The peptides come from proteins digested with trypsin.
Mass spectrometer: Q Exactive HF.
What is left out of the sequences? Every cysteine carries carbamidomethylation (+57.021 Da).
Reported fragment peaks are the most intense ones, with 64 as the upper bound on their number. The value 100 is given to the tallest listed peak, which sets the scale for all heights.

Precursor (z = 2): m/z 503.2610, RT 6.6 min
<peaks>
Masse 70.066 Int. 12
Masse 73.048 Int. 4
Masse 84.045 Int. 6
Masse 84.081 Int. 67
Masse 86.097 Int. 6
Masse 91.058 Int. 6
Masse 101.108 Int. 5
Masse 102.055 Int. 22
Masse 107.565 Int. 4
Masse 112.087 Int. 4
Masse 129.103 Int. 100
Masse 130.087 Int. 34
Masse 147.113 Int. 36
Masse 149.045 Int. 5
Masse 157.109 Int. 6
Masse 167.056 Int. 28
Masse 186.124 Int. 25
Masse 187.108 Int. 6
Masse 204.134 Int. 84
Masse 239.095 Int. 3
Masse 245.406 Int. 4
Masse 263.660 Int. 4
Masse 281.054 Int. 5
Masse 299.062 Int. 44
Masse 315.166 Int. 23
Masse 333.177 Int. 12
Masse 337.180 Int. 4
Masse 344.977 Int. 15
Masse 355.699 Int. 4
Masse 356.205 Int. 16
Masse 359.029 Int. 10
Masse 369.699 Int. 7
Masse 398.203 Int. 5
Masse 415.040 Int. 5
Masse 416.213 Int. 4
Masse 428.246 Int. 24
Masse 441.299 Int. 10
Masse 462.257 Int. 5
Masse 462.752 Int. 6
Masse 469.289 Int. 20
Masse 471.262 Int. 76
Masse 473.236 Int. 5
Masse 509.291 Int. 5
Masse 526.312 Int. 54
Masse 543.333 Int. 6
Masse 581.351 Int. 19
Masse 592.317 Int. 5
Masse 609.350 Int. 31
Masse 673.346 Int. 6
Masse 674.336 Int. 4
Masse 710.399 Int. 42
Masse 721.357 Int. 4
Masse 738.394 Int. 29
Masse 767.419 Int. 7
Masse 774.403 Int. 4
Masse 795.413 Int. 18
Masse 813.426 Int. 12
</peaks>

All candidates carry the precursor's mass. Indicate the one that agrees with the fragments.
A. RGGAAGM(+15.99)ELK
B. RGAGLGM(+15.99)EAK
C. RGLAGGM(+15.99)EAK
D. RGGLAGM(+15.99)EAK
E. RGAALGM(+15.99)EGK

E, that is, RGAALGM(+15.99)EGK. Count the b and y ions that match: 1 for A, 2 for B, 1 for C, 1 for D and 10 for E.

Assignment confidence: confident, 99%
Fragment matches: imm. E-H2O = 84.045, imm. K-NH3 = 84.081, imm. L/I = 86.097, imm. K = 101.108, imm. E = 102.055, imm. R-NH3 = 112.087, y1-H2O = 129.103, y1-NH3 = 130.087, y1 = 147.113, y2-H2O = 186.124, y2-NH3 = 187.108, y2 = 204.134, b6++ = 263.660, y3-H2O = 315.166, y3 = 333.177, b7++ = 337.180, b4 = 356.205, y4-CH4SO = 416.213, b5 = 469.289, p-CH4SO++ = 471.262, y5-CH4SO = 473.236, b6 = 526.312, b7-CH4SO = 609.350, b7 = 673.346, y7 = 721.357, b8-CH4SO = 738.394, b9-CH4SO = 795.413